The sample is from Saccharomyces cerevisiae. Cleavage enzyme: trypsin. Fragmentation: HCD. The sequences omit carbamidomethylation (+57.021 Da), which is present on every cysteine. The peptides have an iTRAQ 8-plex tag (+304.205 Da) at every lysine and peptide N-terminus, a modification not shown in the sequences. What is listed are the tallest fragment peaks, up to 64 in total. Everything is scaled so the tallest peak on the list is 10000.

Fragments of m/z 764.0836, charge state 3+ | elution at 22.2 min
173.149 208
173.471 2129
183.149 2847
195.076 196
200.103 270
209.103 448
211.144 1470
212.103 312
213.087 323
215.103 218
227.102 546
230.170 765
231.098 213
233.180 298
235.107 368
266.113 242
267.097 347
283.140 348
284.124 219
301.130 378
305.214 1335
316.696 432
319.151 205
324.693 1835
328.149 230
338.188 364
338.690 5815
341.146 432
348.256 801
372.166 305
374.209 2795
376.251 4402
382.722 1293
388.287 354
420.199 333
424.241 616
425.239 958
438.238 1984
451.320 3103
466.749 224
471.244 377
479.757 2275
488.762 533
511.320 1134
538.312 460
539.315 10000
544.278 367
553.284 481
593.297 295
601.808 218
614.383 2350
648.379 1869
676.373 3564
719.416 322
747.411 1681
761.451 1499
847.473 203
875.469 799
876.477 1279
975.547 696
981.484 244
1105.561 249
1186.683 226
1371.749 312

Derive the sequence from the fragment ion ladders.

Since the precursor at m/z 764.0836 has charge 3+, its neutral mass is 2289.229 Da.

y fragments, read from the C-terminus, starting with one water and one proton (19.018):
y1 451.320: +432.302 = K(+304.21)
y2 614.383: +163.063 = Y
y3 761.451: +147.068 = F
y4 876.477: +115.026 = D
y5 975.547: +99.070 = V
Subtracting the last y ion from MH+: 1314.69 = a gap that this step does not resolve

b ladder from the N-terminus, baseline proton = 1.007:
b1 376.251: +375.244 = A with the terminal +304.21
b2 539.315: +163.064 = Y
b3 676.373: +137.058 = H
b4 747.411: +71.038 = A
b5 875.469: +128.058 = Q
b7 1105.561: +230.092 = possibly E + T, or M + V

Between the cleavages of b 1105.561 and y 975.547, by the precursor mass: 210.14 = possibly L/I + P

Partial sequence: AYHAQ[gap 230.092][gap 210.14]VDFYK.

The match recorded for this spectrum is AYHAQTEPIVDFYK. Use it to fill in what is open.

The gap of 230.092 is TE, calculated 230.090.
The gap of 210.14 is PI, calculated 210.137.
Peptide mass: 2289.225 Da (calculated).

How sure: high, 99%
Labelled peaks: 183.149 [internal PI-CO] | 200.103 [internal AQ] | 209.103 [internal HA] | 211.144 [internal PI] | 213.087 [internal TE-H2O] | 215.103 [internal VD] | 227.102 [internal EP] | 231.098 [internal TE] | 301.130 [internal YH] | 305.214 [tag ion] | 328.149 [internal TEP] | 338.690 [b3++] | 348.256 [a1] | 372.166 [internal YHA] | 374.209 [b4++] | 376.251 [b1] | 425.239 [internal PIVD] | 438.238 [b5++] | 451.320 [y1] | 479.757 [b6-H2O++] | 488.762 [b6++] | 511.320 [a2] | 539.315 [b2] | 544.278 [b7-H2O++] | 553.284 [b7++] | 593.297 [b8-NH3++] | 601.808 [b8++] | 614.383 [y2] | 648.379 [a3] | 676.373 [b3] | 719.416 [a4] | 747.411 [b4] | 761.451 [y3] | 847.473 [a5] | 875.469 [b5] | 876.477 [y4] | 975.547 [y5] | 1105.561 [b7]